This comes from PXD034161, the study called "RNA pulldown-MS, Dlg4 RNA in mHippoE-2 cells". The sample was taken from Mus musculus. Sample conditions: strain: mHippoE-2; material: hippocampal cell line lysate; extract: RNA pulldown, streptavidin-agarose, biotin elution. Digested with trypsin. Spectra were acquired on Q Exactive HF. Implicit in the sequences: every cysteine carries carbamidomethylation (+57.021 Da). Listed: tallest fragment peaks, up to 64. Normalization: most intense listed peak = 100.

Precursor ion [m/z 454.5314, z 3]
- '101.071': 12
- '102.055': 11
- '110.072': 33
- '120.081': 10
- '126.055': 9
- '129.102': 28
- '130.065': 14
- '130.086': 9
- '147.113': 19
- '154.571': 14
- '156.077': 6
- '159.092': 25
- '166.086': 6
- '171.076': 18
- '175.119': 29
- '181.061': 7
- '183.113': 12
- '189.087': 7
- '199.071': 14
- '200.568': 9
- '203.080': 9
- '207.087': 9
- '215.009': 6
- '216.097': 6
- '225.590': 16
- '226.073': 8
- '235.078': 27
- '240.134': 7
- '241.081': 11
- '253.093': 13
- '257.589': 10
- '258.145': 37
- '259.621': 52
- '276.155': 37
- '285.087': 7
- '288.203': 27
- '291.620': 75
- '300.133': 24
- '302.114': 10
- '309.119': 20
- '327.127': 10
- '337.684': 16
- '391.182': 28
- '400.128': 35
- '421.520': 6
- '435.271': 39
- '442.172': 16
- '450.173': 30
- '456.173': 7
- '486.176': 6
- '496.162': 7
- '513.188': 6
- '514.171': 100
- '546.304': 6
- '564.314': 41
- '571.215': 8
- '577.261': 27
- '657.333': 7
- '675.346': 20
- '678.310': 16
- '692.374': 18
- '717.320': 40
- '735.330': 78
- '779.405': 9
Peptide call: HN[Deamidated]M[Oxidation]NIGTWDEK - almost certain
Mods: deamidation on N2 and oxidation on M3
Intensity explained: 48%
Bonds covered: 9 of 10
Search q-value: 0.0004
Species: Mus musculus
Residues whose order the peaks leave open: H1-N2
Assignments:
* 102.055 = imm. E
* 110.072 = imm. H
* 129.102 = y1-H2O
* 130.086 = y1-NH3
* 147.113 = y1
* 159.092 = imm. W
* 200.568 = b3++
* 253.093 = b2
* 257.589 = b4++
* 258.145 = y2-H2O
* 276.155 = y2
* 302.114 = int(WD)
* 391.182 = y3
* 400.128 = b3
* 450.173 = b4-CH4SO
* 486.176 = a4
* 496.162 = b4-H2O
* 514.171 = b4
* 577.261 = y4
* 678.310 = y5
* 717.320 = y6-H2O
* 735.330 = y6